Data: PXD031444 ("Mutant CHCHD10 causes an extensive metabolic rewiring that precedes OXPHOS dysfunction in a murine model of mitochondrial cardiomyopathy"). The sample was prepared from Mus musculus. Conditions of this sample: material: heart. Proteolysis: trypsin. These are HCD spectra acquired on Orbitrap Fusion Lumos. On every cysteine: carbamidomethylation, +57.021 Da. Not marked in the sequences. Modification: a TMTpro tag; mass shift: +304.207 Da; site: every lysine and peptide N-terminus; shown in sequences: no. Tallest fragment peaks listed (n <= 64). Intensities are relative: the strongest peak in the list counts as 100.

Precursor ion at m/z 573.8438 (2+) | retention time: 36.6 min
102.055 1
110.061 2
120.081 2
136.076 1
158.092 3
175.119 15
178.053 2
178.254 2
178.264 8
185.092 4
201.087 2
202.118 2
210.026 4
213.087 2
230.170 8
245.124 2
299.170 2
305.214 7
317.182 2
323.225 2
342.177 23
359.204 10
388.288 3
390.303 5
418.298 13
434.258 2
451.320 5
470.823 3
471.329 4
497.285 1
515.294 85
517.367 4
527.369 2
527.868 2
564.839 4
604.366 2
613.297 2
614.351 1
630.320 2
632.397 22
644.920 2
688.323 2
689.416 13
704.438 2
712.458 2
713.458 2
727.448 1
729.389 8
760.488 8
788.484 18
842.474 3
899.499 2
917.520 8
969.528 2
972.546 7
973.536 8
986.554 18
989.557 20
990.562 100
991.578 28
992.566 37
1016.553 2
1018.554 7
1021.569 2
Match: LVDGVPSR (confidence 0.99)
Modified residues: only the fixed ones
Elemental formula: C44[13C]7H88N12[15N]2O15
Precursor error: +0.1 ppm
Explained intensity: 43%
Bond coverage: 6 of 7
Neutral mass: 1145.673 Da
What each peak is:
  515.29 y5
  342.18 y3-NH3
  632.40 b3
  788.48 b5
  175.12 y1
  418.30 b1
  689.42 b4
  359.20 y3
  729.39 y7
  760.49 a5
  305.21 whole tag
  390.30 a1
  564.84 prec-H2O²⁺
  517.37 b2
  185.09 internal-PS
  158.09 y1-NH3
  630.32 y6
  245.12 y2-NH3
  613.30 y6-NH3
  497.29 y5-H2O